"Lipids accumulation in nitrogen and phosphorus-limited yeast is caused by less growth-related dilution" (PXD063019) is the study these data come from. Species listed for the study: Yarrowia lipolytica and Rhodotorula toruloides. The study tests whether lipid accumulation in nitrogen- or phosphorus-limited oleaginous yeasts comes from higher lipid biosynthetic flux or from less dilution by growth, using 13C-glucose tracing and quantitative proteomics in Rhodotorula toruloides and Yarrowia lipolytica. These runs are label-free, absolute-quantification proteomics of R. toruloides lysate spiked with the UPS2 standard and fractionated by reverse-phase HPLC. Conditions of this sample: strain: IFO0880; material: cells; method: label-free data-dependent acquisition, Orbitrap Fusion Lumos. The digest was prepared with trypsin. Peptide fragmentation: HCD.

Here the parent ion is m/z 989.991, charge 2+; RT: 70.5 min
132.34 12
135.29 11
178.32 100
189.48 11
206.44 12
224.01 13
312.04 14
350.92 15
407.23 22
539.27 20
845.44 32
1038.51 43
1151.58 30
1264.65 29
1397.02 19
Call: MSAPAQELISNTDLTPYK - 60%
Precursor neutral mass: 1977.967 Da
Marked peaks: 407.23 (y3), 845.44 (y15^2), 1038.51 (y9), 1151.58 (y10)